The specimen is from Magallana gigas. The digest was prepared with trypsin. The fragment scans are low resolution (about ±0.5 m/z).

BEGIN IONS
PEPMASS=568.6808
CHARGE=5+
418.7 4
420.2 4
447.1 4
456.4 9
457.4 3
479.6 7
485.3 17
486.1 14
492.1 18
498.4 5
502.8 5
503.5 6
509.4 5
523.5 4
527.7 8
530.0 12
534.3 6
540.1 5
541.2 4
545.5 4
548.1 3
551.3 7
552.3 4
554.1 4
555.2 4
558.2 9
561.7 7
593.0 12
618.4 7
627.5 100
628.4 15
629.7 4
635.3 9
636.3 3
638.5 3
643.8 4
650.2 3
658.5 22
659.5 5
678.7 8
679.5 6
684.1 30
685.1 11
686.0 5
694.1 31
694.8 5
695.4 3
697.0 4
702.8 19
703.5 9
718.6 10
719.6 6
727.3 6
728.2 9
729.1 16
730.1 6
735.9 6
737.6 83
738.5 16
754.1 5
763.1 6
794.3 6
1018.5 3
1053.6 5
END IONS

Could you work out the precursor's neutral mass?
Taking the proton mass 1.00728 off the m/z and then multiplying by 5 gives 2838.368 Da.

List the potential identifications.
- LHASTKEDLEEISAMIHEAVTNESGK	99%

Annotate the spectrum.
* 420.2 = y4
* 485.3 = b13^3
* 492.1 = y14^3 or b5-18
* 534.3 = y5
* 593.0 = y11^2
* 627.5 = b11^2
* 635.3 = y6
* 636.3 = y6 isotope
* 638.5 = b6
* 658.5 = y12^2
* 684.1 = b12^2
* 694.1 = y13^2
* 702.8 = b19^3
* 718.6 = b13-18^2
* 737.6 = y14^2

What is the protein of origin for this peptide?
Glutamate receptor-interacting protein 1 (CGI_10026499, K1S0N3), residues 1248 to 1273 (shared; other genes: 1).

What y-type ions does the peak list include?
y4, y5, y6, y11, y12, y13 and y14.